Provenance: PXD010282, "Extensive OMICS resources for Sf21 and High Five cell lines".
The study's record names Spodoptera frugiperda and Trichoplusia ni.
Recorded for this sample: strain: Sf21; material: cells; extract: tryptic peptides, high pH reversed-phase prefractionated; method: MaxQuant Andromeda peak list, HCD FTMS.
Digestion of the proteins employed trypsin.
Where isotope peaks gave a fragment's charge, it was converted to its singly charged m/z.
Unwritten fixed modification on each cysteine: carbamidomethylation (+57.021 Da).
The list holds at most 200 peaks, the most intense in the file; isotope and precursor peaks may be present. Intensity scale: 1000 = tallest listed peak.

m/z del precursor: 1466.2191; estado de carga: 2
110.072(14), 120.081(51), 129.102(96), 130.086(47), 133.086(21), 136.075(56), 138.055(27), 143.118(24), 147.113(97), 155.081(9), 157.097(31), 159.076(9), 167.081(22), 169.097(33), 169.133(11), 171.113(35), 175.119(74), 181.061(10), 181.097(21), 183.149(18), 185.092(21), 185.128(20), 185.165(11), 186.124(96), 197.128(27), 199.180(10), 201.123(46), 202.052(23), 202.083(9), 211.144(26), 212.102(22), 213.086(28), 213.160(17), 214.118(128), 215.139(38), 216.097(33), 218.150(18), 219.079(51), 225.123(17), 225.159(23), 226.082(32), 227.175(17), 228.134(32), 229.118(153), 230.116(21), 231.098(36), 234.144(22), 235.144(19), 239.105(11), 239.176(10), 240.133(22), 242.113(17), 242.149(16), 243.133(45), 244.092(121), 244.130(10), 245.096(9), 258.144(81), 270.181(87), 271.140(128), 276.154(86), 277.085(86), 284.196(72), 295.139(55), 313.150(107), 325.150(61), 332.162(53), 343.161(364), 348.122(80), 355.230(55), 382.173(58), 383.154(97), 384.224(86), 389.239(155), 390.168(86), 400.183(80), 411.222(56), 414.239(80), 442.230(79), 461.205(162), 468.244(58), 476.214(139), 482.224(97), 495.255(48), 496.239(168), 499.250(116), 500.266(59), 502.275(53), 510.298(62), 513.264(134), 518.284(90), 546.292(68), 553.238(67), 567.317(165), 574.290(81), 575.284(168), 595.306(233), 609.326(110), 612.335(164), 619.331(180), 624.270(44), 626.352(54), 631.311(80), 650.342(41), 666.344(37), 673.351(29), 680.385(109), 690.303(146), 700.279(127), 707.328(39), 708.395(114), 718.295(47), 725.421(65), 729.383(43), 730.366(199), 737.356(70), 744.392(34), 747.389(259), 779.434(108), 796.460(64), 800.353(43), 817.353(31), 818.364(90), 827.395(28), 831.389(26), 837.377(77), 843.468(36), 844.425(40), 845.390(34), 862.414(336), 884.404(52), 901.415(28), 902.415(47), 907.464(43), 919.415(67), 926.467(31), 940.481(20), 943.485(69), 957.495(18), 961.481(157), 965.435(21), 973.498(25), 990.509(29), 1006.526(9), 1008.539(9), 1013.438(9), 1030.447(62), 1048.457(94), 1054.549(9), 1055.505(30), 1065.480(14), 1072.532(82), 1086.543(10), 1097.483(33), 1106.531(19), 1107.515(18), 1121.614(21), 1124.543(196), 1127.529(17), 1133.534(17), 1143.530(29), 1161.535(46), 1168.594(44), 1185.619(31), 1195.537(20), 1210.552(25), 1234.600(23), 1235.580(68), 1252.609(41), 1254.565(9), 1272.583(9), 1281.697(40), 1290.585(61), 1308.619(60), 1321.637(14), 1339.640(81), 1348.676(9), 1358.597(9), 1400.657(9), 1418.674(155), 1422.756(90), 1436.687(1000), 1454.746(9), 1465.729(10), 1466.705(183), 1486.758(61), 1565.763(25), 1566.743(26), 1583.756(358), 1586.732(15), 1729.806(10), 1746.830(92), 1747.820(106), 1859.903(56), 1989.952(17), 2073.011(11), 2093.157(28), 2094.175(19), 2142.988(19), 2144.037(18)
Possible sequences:
- VENVGILAM(ox)ELYFPSQYVDQTELEK [firm, 99%]
Mods: oxidation on M9
Elemental formula: C132H203N29O44S
Monoisotopic mass: 2930.4259 Da
Precursor error: -0.8 ppm
Share of listed intensity explained: 65%
Cleavages seen: 23 of 24
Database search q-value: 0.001
Measured neutral mass: 2930.424 Da
Order not fixed by the main ion series: V1-E2
Assignments:
- y(1), 147.113
- y(2), 276.154
- y(3), 389.239
- y(4), 518.284
- y(5), 619.331
- y(6), 747.389
- y(7), 862.414
- y(8), 961.481
- y(9), 1124.543
- y(10), 1252.609
- y(11), 1339.640
- y(12), 1436.687
- y(13), 1583.756
- y(14), 1746.830
- y(15), 1859.903
- b(2), 229.118
- b(3), 343.161
- b(4), 442.230
- b(5), 499.250
- b(6), 612.335
- b(7), 725.421
- b(8), 796.460
- b(9), 943.485
- b(10), 1072.532
- b(11), 1185.619
- b(12), 1348.676
- y(1)-H2O, 129.102
- y(1)-NH3, 130.086
- y(2)-H2O, 258.144
- y(4)-H2O, 500.266
- y(6)-H2O, 729.383
- y(6)-NH3, 730.366
- y(7)-NH3, 845.390
- y(9)-H2O, 1106.531
- y(9)-NH3, 1107.515
- y(10)-H2O, 1234.600
- y(10)-NH3, 1235.580
- y(11)-H2O, 1321.637
- y(12)-H2O, 1418.674
- y(13)-NH3, 1566.743
- y(14)-NH3, 1729.806
- b(3)-H2O, 325.150
- b(5)-NH3, 482.224
- b(6)-NH3, 595.306
- b(7)-NH3, 708.395
- b(8)-NH3, 779.434
- b(9)-NH3, 926.467
- b(10)-CH4SO, 1008.539
- b(10)-NH3, 1055.505
- b(11)-CH4SO, 1121.614
- b(11)-NH3, 1168.594
- a(2), 201.123
- internal GI-CO, 143.118
- internal VG, 157.097
- internal PS-H2O, 167.081
- internal GI, 171.113
- internal PS, 185.092
- internal LA, 185.128
- internal NV-CO, 186.124
- internal IL-CO, 199.180
- internal TE-H2O, 213.086
- internal NV, 214.118
- internal EL-CO, 215.139
- internal SQ, 216.097
- internal AM(ox), 219.079
- internal EL-H2O, 225.123
- internal EN-H2O, 226.082
- internal IL, 227.175
- internal TE, 231.098
- internal EL, 243.133
- internal EN, 244.092
- internal VGI, 270.181
- internal NVG, 271.140
- internal M(ox)E, 277.085
- internal GIL, 284.196
- internal PSQ-H2O, 295.139
- internal PSQ, 313.150
- internal LAM(ox), 332.162
- internal AM(ox)E, 348.122
- internal NVGI, 384.224
- internal M(ox)EL, 390.168
- internal ENVG, 400.183
- internal LAM(ox)E, 461.205
- internal PSQY, 476.214
- internal PSQYV, 575.284
- immonium F, 120.081
- immonium Y, 136.075
- internal EN M+1, 245.096
- y(14) M+1, 1747.820